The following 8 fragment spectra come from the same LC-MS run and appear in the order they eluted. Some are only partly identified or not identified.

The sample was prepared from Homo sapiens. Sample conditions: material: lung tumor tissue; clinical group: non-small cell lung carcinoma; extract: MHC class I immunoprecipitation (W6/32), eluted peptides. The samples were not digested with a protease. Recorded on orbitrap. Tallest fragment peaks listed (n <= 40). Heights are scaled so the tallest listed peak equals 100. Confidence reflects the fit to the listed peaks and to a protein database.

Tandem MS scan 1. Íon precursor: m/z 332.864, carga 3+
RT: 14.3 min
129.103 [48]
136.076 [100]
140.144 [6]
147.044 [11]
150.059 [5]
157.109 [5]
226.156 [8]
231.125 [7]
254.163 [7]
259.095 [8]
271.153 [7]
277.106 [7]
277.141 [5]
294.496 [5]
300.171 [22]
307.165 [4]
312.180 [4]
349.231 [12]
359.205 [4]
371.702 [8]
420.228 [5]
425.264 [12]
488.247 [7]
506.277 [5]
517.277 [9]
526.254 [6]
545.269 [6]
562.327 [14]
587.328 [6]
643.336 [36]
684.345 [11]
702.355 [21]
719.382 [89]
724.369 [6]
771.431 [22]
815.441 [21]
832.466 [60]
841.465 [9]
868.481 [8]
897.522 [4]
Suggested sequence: KPKHRVTM [0.90]
Formula: C43H77N15O10S; Monoisotopic mass: 995.5699 Da; Share of listed intensity explained: 13%; From protein: RAC-alpha serine/threonine-protein kinase (AKT1, P31749); Location: 140-147
Peak identities: 643.336 (y5), 771.431 (y6), 226.156 (b2), 868.481 (y7), 150.059 (y1), 506.277 (y4)

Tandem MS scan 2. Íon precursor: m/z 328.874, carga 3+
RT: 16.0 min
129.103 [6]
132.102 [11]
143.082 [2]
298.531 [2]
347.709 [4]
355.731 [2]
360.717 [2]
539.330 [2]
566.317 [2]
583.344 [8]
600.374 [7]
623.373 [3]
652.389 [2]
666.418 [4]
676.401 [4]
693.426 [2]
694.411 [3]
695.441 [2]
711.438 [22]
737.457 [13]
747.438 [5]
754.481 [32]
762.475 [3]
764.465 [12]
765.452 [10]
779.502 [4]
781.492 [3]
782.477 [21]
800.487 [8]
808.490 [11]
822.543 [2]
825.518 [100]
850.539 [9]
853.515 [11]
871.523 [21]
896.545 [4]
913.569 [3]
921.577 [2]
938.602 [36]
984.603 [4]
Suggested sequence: AARQRKAAL [0.95]
Formula: C41H77N17O11; Monoisotopic mass: 983.5988 Da; Share of listed intensity explained: 62%; From protein: Plectin (PLEC, Q15149); Location: 2137-2145
Peak identities: 825.518 (a8), 754.481 (a7), 711.438 (b6), 782.477 (b7), 764.465 (b7-H2O), 132.102 (y1), 853.515 (b8), 765.452 (b7-NH3), 583.344 (b5), 984.603 (parent), 896.545 (y8-NH3), 347.709 (b6-NH3^2), 913.569 (y8), 694.411 (b6-NH3), 566.317 (b5-NH3), 143.082 (b2), 693.426 (b6-H2O)

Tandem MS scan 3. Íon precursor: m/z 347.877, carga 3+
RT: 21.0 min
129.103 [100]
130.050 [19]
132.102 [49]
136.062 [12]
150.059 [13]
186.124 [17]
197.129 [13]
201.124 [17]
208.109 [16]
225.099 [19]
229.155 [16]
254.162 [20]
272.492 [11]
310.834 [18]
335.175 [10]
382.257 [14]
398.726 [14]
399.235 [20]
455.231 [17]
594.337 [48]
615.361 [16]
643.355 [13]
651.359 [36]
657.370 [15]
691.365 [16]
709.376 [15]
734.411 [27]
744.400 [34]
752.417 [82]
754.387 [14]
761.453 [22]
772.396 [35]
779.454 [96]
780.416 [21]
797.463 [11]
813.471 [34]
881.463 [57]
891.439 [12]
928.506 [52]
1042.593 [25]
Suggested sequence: none found

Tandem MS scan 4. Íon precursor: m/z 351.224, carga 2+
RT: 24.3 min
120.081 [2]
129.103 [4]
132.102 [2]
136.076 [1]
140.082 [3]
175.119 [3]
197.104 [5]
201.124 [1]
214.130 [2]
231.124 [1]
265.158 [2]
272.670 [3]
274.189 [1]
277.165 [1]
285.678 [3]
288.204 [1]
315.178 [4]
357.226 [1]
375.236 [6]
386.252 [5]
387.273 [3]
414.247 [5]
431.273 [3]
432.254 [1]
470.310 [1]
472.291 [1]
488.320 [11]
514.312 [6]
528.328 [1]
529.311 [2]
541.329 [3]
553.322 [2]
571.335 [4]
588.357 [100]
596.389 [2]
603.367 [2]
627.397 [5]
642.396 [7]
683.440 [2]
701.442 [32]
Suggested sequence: unidentified

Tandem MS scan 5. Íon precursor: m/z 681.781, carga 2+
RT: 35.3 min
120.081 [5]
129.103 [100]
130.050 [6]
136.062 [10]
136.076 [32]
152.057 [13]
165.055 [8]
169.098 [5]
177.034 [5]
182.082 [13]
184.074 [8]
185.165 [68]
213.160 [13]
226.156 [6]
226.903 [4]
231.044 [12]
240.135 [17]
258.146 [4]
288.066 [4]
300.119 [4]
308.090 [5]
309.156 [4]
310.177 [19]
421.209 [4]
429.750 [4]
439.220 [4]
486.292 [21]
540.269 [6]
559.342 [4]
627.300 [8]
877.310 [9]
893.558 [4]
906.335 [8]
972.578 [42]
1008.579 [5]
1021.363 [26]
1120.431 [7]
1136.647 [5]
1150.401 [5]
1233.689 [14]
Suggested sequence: no confident match

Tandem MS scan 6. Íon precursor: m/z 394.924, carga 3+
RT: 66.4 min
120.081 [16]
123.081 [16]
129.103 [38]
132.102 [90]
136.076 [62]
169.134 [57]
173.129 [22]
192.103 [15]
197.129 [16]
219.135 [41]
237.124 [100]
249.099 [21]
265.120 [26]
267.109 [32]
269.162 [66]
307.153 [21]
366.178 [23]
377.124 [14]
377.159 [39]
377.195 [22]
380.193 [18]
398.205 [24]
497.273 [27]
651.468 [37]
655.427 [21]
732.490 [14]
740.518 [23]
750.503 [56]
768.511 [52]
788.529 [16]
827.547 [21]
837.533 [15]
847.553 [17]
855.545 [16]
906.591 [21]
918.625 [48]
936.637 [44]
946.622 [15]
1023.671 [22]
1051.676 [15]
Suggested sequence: ELRKKLPVSL [0.90]
Formula: C54H99N15O14; Monoisotopic mass: 1181.7496 Da; Share of listed intensity explained: 25%; From protein: Peroxisomal membrane protein PEX16 (PEX16, Q9Y5Y5); Location: 68-77
Peak identities: 132.102 (y1), 750.503 (b6-H2O), 768.511 (b6), 219.135 (y2), 740.518 (a6), 655.427 (b5), 847.553 (b7-H2O), 946.622 (b8-H2O)

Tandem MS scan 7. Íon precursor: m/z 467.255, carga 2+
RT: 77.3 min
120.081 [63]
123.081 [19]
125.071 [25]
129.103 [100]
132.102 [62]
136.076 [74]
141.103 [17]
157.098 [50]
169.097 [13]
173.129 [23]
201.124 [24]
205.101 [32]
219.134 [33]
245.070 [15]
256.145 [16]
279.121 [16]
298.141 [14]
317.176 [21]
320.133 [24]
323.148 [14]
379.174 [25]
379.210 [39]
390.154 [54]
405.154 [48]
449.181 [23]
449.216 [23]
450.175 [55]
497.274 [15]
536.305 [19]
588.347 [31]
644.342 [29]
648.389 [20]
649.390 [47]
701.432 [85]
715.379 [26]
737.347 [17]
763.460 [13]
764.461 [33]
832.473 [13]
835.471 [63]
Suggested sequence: KPAEAFASL [0.90]
Formula: C43H68N10O13; Monoisotopic mass: 932.4967 Da; Share of listed intensity explained: 19%; From protein: ATP-binding cassette sub-family C member 9 (ABCC9, O60706); Location: 567-575
Peak identities: 120.081 (immonium F), 132.102 (y1), 219.134 (y2), 644.342 (b6), 715.379 (b7), 201.124 (y2-H2O), 497.274 (b5)

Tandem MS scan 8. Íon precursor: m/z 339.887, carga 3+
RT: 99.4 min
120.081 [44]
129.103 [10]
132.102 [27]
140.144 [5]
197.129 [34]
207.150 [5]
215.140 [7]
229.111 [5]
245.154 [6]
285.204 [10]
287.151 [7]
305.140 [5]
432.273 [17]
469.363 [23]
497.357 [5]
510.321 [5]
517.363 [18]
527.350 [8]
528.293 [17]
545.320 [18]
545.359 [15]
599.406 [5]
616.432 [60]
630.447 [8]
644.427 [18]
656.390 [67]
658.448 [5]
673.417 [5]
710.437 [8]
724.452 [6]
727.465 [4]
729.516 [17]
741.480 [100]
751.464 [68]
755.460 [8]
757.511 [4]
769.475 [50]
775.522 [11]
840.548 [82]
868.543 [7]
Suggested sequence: not identified